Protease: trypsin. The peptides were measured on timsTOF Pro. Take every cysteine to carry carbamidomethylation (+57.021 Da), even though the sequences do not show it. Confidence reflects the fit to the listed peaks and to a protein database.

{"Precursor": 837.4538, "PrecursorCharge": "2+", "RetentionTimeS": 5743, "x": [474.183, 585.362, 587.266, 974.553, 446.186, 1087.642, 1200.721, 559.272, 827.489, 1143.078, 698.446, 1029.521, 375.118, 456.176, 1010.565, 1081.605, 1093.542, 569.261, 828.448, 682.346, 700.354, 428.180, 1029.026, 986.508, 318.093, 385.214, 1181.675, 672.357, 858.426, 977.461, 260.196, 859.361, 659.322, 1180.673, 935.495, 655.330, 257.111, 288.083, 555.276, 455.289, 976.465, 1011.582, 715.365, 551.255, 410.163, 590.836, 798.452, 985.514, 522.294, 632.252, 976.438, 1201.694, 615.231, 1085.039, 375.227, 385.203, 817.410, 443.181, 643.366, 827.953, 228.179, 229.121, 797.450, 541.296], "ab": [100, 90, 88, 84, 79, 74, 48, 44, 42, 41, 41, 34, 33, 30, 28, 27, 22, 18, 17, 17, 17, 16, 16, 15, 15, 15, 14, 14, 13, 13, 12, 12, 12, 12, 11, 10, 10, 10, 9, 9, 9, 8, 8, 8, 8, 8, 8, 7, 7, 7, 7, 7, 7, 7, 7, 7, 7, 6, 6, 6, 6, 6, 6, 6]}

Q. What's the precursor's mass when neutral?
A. Mass (neutral) 1672.893 Da, computed as (m/z − 1.00728) × 2.

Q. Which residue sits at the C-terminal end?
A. K, lysine.

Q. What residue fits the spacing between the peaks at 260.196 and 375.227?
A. For a gap of 115.031, the match is aspartate (D), with residue mass 115.027.

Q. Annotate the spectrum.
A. 260.196: y2 +LK, 375.227: y3 +D, 585.362: y5 +PI, 698.446: y6 +L, 827.489: y7 +E, 974.553: y8 +F, 1087.642: y9 +I, 1200.721: y10 +I, 318.093: b3 +SDD, 375.118: b4 +G, 474.183: b5 +V, 587.266: b6 +I, 700.354: b7 +I, 976.465: b9 +FE, 456.176: b5-H2O, 569.261: b6-H2O, 682.346: b7-H2O, 446.186: a5, 559.272: a6, 672.357: a7, 828.448: precursor-H2O 2+, 229.121: internal ID, 288.083: internal DDG

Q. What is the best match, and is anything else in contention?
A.
1) SDDGVIIFELPIDLK - very high, 99%
Probably mixed in: IIVESSNDVCTIVAGGVTLHEAVK (3+, m/z 837.78): 455.289: b4, 797.450: y7, 858.426: b8, 1010.565: y10, 1081.605: y11, 1180.673: y12